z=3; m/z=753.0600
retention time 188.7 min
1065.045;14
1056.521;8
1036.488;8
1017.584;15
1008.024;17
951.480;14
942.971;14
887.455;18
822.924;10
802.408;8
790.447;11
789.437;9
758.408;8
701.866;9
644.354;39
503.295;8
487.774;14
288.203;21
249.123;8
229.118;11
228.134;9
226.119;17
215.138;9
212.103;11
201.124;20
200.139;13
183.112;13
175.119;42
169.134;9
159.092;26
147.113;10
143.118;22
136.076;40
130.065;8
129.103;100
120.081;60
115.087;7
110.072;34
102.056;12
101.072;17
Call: KNLQEEIDALESRVESIQR
Estimated confidence: probable, 90%
Competing matches: nothing close
Explained intensity: 35%; Backbone bonds with an ion: 11 of 18; Protein match: Prefoldin subunit 4 (PFDN4, Q9NQP4); Position in protein: 92-110; Species: Homo sapiens; Observed mass: 2256.158 Da; Order taken from the database: A9-E11, S12-E15, S16-Q18
Explained peaks: y(1) = 175.12 | y(11)²⁺ = 644.35 | y(15)²⁺ = 887.46 | imm Q = 101.07 | y(17)²⁺ = 1008.02 | b(2)-NH3 = 226.12 | y(8)²⁺ = 487.77 | y(16)-NH3²⁺ = 942.97 | y(16)²⁺ = 951.48 | y(18)²⁺ = 1065.05 | imm E = 102.06 | y(14)²⁺ = 822.92 | y(12)²⁺ = 701.87 | y(13)²⁺ = 758.41 | y(4) = 503.30 | y(18)-NH3²⁺ = 1056.52

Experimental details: The analysed material came from Homo sapiens. Sample details: material: peripheral blood mononuclear cells; treatment: untreated control; extract: cytoplasmic proteins; method: LC-MS/MS, Q Exactive. The protein sample was treated with trypsin for digestion. These are HCD spectra.